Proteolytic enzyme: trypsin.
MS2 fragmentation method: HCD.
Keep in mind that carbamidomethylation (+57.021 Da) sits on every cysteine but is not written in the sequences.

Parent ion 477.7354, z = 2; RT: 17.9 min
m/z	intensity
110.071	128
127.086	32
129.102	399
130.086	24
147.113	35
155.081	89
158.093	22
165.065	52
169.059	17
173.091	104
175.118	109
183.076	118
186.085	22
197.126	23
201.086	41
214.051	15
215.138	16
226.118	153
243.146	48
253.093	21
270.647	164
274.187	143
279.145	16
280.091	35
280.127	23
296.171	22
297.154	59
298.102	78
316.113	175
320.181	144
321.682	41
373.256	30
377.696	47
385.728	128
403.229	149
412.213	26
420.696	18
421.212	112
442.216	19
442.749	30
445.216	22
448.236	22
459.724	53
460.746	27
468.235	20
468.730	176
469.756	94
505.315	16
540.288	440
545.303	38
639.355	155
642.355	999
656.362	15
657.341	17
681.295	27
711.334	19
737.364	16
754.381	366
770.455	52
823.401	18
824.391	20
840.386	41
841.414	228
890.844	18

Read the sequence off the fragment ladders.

The precursor sits at m/z 477.7354 with charge 2+, so the neutral mass is 953.456 Da.

The y ions, taken from the C-terminus, build up from water plus a proton (19.018):
y1 175.118: +156.100 = R
y2 274.187: +99.069 = V
y3 403.229: +129.042 = E
y4 540.288: +137.059 = H
y5 639.355: +99.067 = V
y6 754.381: +115.026 = D
y7 841.414: +87.033 = S
Mass difference, last y ion to MH+: 113.05 = A with the terminal +42.01

Reading the b ions from the N-terminus, with a proton (1.007) as the start:
b2 201.086: +200.079 = possibly A + E (order not shown)
b3 316.113: +115.027 = D

The peptide matched here is (+42.01)-ASDVHEVR; its mass is calculated as 953.457 Da.

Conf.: 99%
Explained peaks: y(1) (175.12); y(2) (274.19); y(3) (403.23); y(4) (540.29); y(4)++ (270.65); y(5) (639.36); y(5)++ (320.18); y(6) (754.38); y(6)++ (377.70); y(7) (841.41); y(7)++ (421.21); b(2) (201.09); b(3) (316.11); y(1)-NH3 (158.09); y(7)-H2O (823.40); y(7)-NH3 (824.39); b(2)-H2O (183.08); b(3)-H2O (298.10); a(2) (173.09); precursor-H2O++ (468.73); H immonium (110.07)